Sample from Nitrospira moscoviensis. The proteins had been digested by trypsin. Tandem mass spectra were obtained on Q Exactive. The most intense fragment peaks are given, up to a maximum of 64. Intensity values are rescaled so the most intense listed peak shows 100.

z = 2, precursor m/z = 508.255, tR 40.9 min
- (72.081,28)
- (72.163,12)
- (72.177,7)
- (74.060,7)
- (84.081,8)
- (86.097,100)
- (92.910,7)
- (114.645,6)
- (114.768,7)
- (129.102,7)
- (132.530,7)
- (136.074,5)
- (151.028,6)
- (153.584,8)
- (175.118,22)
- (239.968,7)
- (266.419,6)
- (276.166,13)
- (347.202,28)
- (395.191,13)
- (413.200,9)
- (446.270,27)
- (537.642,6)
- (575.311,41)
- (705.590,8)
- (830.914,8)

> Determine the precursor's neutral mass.
Subtract 1.00728 from the m/z and multiply the result by 2: 1014.495 Da.

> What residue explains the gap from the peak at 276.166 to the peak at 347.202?
Taking the difference yields 71.036, in agreement with alanine (A), residue mass 71.037.

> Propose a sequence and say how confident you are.
(pyro)-QDTIEVATR [confident]

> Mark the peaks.
175.118 is y1, 276.166 is y2, 347.202 is y3, 446.270 is y4, 575.311 is y5, 72.081 is immonium V, 74.060 is immonium T, 86.097 is immonium L/I

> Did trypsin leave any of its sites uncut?
None present.

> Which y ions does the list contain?
y1, y2, y3, y4 and y5.

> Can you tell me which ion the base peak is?
Ion: immonium L/I. m/z: 86.097. Corresponds to the immonium ion of leucine or isoleucine.